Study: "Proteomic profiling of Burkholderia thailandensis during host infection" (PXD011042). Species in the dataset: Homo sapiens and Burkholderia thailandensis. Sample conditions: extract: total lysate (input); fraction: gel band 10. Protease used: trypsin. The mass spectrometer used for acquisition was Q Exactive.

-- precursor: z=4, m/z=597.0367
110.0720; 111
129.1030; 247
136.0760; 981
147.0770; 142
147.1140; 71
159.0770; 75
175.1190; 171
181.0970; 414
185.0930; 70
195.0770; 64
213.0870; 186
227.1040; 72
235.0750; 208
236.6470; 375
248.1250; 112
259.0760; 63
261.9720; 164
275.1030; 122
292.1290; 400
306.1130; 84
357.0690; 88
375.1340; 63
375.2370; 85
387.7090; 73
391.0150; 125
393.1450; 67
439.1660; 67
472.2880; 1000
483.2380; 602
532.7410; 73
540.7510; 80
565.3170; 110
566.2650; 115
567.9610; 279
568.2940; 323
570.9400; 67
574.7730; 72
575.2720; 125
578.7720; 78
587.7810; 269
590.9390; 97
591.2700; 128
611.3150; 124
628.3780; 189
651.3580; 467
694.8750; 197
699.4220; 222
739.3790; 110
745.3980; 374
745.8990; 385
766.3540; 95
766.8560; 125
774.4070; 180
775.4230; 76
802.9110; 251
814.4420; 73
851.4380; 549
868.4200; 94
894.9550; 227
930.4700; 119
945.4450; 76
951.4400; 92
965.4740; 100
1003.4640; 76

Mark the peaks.
175.1190 y1
375.2370 y3
472.2880 y4
236.6470 y4++
628.3780 y6
699.4220 y7
814.4420 y8
651.3580 y12++
694.8750 y13++
745.3980 y14++
802.9110 y15++
851.4380 y16++
567.9610 y16+++
894.9550 y17++
930.4700 y18++
292.1290 b2
439.1660 b3
965.4740 y19-NH3++
275.1030 b2-NH3
159.0770 internal SA
185.0930 internal SP
213.0870 internal PD
235.0750 internal M[Oxidation]S
306.1130 internal M[Oxidation]SA
393.1450 internal M[Oxidation]SAS
110.0720 H immonium
136.0760 Y immonium
568.2940 y16+++ isotope
745.8990 y14++ isotope

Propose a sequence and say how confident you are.
YQM[Oxidation]SASPDTSPRPHDAGVPVTR, probability 0.99